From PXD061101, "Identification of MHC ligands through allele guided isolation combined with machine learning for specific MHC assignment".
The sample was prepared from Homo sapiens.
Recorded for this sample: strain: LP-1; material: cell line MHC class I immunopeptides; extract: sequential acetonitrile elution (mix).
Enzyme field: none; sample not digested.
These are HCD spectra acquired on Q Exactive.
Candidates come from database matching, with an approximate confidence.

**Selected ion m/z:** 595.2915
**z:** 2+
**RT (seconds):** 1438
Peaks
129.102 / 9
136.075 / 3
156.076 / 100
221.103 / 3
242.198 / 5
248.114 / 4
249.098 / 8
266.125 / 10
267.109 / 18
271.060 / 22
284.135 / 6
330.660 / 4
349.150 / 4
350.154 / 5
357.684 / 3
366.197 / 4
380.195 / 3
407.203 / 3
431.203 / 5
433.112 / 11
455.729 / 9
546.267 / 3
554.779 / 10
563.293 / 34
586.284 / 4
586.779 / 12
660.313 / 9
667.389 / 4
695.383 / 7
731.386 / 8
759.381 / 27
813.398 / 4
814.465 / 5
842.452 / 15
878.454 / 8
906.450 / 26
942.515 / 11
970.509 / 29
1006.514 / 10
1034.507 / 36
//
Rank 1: RIM(ox)ENVFQH (prob. 0.99)
Formula: C51H80N16O15S; Mass error: -2.1 ppm; Cleavages seen: 5 of 8; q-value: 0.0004; Species: Homo sapiens; Precursor neutral mass: 1188.568 Da; Order not fixed by the main ion series: R1-E4
Labelled peaks:
- 156.076: y1
- 284.135: y2
- 431.203: y3
- 546.267: b4
- 660.313: b5
- 330.660: b5^2+
- 759.381: b6
- 380.195: b6^2+
- 906.450: b7
- 1034.507: b8
- 266.125: y2-H2O
- 267.109: y2-NH3
- 695.383: b6-CH4SO
- 842.452: b7-CH4SO
- 970.509: b8-CH4SO
- 242.198: a2
- 731.386: a6
- 878.454: a7
- 1006.514: a8
- 563.293: precursor-CH4SO^2+
- 586.284: precursor-H2O^2+
- 586.779: precursor-NH3^2+